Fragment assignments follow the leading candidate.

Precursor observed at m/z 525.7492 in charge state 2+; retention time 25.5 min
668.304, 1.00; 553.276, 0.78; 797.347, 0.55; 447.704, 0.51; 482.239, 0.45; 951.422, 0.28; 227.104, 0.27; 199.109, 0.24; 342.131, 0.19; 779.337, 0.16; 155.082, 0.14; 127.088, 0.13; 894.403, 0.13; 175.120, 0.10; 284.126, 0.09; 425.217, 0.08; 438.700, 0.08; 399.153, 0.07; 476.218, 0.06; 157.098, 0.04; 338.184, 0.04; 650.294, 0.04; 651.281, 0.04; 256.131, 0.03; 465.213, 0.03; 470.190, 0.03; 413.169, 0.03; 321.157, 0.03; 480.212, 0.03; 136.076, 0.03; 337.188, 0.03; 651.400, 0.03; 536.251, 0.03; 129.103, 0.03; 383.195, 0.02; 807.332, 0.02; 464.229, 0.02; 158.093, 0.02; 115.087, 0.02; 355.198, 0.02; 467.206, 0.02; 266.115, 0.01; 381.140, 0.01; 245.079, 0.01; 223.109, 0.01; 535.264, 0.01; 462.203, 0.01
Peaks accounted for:
y1 175.120
y2 338.184
y3 425.217
y4 482.239
y5 553.276
y6 668.304
y7 797.347
y8 894.403
y8(2+) 447.704
y9 951.422
y9(2+) 476.218
b2 157.098
b4 383.195
y1-NH3 158.093
y2-NH3 321.157
y4-H2O 464.229
y4-NH3 465.213
y5-H2O 535.264
y5-NH3 536.251
y6-H2O 650.294
y6-NH3 651.281
y7-H2O 779.337
y8-H2O(2+) 438.700
y9-H2O(2+) 467.206
b5-H2O 480.212
a2 129.103
a4 355.198
GP-CO internal 127.088
GP internal 155.082
PE-CO internal 199.109
PE internal 227.104
ED internal 245.079
GPE-H2O internal 266.115
GPE internal 284.126
PED internal 342.131
GPED internal 399.153
PEDA internal 413.169
PEDAG internal 470.190
immonium Y 136.076
Putative IDs:
1) VGPEDAGSYR (very strong, 99%)
PTMs: none | Calculated mass: 1049.4778 Da | Mass error: +5.8 ppm | From protein: Izumo sperm-egg fusion protein 1 (IZUMO1, Q8IYV9) | Residues: 223-232

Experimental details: Sample organism: Homo sapiens. Dissociation method: HCD.